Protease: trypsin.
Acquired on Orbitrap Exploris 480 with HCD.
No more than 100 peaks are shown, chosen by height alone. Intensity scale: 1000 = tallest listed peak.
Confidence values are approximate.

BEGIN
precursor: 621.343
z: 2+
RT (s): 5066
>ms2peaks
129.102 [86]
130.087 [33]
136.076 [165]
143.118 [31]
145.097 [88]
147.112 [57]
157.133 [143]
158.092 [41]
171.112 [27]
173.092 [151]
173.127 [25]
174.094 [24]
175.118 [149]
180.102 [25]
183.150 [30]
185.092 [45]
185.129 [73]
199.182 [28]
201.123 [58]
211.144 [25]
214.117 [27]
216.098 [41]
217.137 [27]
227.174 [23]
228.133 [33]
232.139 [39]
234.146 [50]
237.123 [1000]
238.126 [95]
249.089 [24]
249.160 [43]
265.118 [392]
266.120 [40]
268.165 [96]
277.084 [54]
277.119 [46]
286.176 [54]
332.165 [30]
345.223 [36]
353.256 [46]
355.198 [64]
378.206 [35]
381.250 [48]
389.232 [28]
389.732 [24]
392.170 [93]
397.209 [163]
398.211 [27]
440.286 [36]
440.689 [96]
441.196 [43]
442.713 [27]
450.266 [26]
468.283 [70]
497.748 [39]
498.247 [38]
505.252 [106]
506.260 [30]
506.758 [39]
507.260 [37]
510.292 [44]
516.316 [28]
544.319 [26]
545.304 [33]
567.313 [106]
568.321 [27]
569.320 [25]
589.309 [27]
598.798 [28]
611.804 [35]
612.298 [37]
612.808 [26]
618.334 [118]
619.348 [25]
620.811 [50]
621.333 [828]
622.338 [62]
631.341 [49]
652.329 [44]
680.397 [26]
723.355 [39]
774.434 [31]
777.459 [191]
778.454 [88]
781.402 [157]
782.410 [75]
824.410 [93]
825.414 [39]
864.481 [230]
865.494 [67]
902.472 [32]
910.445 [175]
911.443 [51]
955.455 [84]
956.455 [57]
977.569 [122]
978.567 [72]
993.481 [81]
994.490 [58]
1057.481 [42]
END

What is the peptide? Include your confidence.
TYISPLGIYSK
Match confidence: 99%
Other candidates: none close

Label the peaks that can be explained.
147.11: y1 | 234.15: y2 | 397.21: y3 | 510.29: y4 | 567.31: y5 | 680.40: y6 | 777.46: y7 | 389.23: y7++ | 864.48: y8 | 977.57: y9 | 265.12: b2 | 378.21: b3 | 129.10: y1-H2O | 130.09: y1-NH3 | 237.12: a2 | 143.12: int LG-CO | 171.11: int LG | 173.13: int IS-CO | 183.15: int PL-CO | 185.09: int SP | 201.12: int IS | 211.14: int PL | 268.17: int PLG | 355.20: int SPLG | 381.25: int PLGI | 631.34: int PLGIYS | 136.08: immonium Y | 238.13: a2 13C | 266.12: b2 13C | 389.73: y7++ 13C | 398.21: y3 13C | 568.32: y5 13C | 978.57: y9 13C

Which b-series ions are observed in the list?
b2 and b3.

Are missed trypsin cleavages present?
Missed cleavages: none.

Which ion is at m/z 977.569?
m/z 977.569 is identified as y9, representing the last 9 residues (ISPLGIYSK), charge 1+.